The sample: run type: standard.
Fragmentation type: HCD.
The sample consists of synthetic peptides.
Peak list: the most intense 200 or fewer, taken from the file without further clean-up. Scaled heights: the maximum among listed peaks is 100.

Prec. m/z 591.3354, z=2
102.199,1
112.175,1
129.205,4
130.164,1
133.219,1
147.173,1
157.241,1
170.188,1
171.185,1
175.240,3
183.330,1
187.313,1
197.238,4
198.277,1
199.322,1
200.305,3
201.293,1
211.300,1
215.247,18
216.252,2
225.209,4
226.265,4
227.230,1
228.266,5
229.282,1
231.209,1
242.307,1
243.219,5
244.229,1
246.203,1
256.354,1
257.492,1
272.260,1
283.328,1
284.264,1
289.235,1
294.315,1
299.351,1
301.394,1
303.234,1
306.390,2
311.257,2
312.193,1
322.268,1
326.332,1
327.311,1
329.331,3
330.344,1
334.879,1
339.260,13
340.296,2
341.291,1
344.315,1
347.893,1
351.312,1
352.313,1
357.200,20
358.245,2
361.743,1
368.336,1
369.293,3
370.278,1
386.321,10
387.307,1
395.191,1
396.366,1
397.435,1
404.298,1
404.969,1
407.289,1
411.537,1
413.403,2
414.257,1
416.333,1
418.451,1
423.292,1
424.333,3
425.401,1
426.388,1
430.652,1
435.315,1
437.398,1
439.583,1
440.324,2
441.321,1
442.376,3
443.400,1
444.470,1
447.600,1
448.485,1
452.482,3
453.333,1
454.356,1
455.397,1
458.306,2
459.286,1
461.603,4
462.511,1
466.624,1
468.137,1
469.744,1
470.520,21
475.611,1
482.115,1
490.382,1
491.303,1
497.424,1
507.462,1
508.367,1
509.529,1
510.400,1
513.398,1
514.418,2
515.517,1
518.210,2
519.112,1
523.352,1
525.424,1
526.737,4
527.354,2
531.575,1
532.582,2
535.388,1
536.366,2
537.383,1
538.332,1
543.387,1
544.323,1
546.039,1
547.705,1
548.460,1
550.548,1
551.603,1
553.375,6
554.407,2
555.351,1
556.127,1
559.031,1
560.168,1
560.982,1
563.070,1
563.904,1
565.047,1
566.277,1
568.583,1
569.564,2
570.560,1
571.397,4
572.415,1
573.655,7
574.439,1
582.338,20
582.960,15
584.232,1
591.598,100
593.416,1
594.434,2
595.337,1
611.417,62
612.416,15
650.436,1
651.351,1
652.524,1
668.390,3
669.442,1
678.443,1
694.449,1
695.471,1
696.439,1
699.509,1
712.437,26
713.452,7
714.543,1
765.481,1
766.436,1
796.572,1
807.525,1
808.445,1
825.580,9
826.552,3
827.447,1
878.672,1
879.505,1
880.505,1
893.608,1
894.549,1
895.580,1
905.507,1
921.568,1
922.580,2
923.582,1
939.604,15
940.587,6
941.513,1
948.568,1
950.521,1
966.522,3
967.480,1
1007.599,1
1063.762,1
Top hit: EINLTPKPNR - 60%
Fragment ions: 582.338: parent-H2O^2+